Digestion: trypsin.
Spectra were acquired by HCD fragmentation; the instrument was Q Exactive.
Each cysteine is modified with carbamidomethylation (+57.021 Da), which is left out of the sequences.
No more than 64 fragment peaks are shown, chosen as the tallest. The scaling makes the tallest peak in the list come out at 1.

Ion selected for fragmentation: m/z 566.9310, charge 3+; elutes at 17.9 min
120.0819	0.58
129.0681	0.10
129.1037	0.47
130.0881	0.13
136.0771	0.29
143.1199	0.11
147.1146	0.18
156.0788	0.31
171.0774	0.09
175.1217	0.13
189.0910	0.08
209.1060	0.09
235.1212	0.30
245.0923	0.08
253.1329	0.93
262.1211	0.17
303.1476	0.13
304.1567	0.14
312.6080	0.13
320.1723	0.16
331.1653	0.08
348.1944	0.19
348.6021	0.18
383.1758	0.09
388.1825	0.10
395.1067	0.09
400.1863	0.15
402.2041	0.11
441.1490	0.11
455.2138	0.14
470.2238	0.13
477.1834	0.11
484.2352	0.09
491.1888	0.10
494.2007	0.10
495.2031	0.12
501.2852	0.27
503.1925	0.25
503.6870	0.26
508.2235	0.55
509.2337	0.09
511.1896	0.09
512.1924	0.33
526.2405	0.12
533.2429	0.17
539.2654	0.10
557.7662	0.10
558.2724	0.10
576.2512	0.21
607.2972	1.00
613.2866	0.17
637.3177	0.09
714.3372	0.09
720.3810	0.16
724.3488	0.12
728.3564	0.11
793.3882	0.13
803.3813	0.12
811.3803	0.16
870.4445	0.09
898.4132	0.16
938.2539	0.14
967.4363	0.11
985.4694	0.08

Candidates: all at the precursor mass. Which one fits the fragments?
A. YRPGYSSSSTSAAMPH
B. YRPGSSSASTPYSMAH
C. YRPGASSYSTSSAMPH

Result: A, YRPGYSSSSTSAAMPH.

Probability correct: 99%
Assigned peaks: 136.08 (Y immonium), 156.08 (y1), 235.12 (y2-18), 253.13 (y2), 303.15 (b2-17), 320.17 (b2), 331.17 (internal TSAA), 455.21 (y4), 526.24 (y5), 613.29 (y6), 637.32 (b5), 714.34 (y7), 724.35 (b6), 793.39 (b7-18), 811.38 (b7), 898.41 (b8), 967.44 (b9-18), 985.47 (b9)